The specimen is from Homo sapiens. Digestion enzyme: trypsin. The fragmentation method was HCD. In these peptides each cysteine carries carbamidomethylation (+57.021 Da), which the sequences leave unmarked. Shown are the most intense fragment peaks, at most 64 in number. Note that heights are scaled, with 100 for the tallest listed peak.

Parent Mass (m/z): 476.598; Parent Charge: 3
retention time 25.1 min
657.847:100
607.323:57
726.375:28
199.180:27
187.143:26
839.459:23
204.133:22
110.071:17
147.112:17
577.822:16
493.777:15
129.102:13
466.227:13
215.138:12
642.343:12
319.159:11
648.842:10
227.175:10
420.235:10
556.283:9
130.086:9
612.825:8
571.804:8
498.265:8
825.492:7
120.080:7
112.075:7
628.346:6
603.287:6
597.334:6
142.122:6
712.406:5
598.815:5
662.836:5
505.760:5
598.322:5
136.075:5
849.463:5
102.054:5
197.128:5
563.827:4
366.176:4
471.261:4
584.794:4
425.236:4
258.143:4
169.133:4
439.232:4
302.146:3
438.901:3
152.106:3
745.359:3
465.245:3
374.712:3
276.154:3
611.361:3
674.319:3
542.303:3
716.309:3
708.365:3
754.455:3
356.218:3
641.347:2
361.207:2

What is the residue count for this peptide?
Length: 14 residues.

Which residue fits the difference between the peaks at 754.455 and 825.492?
The peaks are 71.037 apart, matching alanine (A) with residue mass 71.037.

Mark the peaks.
  110.071 Imm-H
  120.080 Imm-F
  129.102 y1-18
  130.086 y1-17
  147.112 y1
  187.143 a2
  197.128 b2-18
  204.133 y2
  215.138 b2
  302.146 y5^2
  319.159 y3
  438.901 y13^3
  439.232 y13^3+i
  465.245 y9^2
  466.227 y4
  571.804 y11^2
  598.322 y12-18^2
  598.815 y12-17^2
  603.287 y5
  607.323 y12^2
  612.825 b12^2
  648.842 y13-18^2
  657.847 y13^2
  674.319 y6
  745.359 y7
  754.455 b8
  825.492 b9

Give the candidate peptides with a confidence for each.
1) LTAGRLAAAHFDGK (confidence 99%)